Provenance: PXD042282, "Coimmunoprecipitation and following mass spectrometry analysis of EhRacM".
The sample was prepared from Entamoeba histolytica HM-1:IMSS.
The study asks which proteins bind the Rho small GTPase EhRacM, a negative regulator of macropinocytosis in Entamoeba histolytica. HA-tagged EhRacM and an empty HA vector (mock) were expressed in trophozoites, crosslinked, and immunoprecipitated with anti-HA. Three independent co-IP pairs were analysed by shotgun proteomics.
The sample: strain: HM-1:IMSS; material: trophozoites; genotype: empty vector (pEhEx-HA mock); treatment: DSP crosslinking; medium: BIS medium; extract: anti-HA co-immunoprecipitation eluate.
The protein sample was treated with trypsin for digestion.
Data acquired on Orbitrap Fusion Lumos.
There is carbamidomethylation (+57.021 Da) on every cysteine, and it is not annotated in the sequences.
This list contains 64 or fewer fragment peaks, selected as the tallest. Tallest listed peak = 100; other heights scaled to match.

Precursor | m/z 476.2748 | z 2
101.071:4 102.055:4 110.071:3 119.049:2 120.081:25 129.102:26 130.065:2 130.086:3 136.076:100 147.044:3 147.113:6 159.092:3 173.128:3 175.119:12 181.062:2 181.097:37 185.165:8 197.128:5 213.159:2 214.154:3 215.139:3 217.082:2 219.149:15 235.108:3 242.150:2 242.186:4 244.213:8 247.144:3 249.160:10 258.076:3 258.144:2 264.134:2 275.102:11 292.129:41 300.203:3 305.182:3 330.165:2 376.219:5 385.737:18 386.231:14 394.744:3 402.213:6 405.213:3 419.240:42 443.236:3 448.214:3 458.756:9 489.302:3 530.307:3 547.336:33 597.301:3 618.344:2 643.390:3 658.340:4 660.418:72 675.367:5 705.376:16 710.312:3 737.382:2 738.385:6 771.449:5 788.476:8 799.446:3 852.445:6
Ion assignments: 136.076 imm Y | 660.418 y5 | 419.240 y3 | 292.129 b2 | 547.336 y4 | 120.081 imm F | 386.231 y6-NH3++ | 175.119 y1 | 275.102 b2-NH3 | 788.476 y6 | 402.213 y3-NH3 | 771.449 y6-NH3 | 101.071 imm Q | 242.186 internal IK | 405.213 b3 | 214.154 internal QI-CO | 394.744 y6++ | 643.390 y5-NH3 | 530.307 y4-NH3 | 242.150 internal QI | 264.134 a2
Shortlist:
1. YQIKPFR: very high
Modifications: none
Chemical formula: C46H70N12O10
Calculated monoisotopic mass: 950.5338 Da
Precursor mass error: +1.3 ppm
Explained intensity: 60%
Backbone bonds with an ion: 5 of 6
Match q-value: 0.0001
Precursor neutral mass: 950.535 Da
Order not fixed by the main ion series: P5-F6